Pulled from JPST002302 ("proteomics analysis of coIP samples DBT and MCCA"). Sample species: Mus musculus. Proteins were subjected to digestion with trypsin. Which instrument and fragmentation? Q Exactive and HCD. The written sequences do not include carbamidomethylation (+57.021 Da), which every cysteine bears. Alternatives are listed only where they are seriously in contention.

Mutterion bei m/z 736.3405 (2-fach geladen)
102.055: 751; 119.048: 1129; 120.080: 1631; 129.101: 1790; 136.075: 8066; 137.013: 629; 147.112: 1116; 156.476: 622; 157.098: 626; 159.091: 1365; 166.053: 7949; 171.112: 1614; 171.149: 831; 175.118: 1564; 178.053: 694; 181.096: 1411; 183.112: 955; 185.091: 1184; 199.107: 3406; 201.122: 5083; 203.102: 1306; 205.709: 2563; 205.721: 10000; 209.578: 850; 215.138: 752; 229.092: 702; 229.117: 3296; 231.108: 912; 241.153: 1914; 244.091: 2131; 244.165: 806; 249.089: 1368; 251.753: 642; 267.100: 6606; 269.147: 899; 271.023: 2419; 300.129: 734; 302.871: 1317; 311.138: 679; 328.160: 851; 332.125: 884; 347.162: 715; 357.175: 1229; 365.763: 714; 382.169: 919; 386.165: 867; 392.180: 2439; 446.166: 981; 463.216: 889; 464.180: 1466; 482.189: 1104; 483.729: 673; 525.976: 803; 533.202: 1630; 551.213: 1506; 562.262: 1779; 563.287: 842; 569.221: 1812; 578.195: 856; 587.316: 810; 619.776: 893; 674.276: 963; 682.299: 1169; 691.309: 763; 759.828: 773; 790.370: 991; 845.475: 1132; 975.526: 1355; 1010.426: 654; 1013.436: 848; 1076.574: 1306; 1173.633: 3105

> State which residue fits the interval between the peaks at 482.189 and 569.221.
The peaks are 87.032 apart, matching serine (S) with residue mass 87.032.

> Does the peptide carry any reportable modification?
Yes; oxidation on M14.

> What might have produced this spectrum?
DLYANNVLSGGTTM(ox)
Assignment confidence: 0.99
Other contenders: nothing close

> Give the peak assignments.
y1-CH4SO 102.055
Y immonium 136.075
y1 166.053
a2 201.122
y2-CH4SO 203.102
b2 229.117
y2-H2O 249.089
y2 267.100
int. ANN 300.129
int. NNV 328.160
b3 392.180
b4 463.216
y5-H2O 464.180
y5 482.189
y6-H2O 551.213
y6 569.221
b6-NH3 674.276
y7 682.299
b7 790.370

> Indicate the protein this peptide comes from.
Actin, aortic smooth muscle (Acta2, P62737), residues 294 to 307; number of other genes with the same peptide: 3.

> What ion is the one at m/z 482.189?
m/z 482.189 is identified as y5, representing the last 5 residues (GGTTM), charge 1+.